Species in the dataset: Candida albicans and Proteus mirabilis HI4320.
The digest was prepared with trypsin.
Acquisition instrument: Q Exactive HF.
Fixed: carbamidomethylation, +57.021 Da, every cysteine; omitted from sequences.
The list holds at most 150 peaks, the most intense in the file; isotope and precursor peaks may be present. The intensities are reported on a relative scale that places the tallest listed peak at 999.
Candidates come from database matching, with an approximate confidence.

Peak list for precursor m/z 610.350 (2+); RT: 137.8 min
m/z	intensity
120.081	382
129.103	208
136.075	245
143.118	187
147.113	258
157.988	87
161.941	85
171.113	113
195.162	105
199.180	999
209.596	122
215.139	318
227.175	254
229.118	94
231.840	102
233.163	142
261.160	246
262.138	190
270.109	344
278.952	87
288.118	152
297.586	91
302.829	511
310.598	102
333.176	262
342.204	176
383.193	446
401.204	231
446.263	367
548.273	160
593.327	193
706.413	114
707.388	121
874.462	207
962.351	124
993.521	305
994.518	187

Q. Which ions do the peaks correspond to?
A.
147.113 → y(1)
262.138 → y(2)
333.176 → y(3)
446.263 → y(4)
593.327 → y(5)
706.413 → y(6)
993.521 → y(9)
227.175 → b(2)
342.204 → b(3)
129.103 → y(1)-H2O
199.180 → a(2)
215.139 → TL internal
229.118 → LD internal
233.163 → LF-CO internal
261.160 → LF internal
270.109 → DAT-H2O internal
288.118 → DAT internal
401.204 → LDAT internal
120.081 → immonium F
994.518 → y(9) 13C

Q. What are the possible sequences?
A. ILDATLFLADK, 99%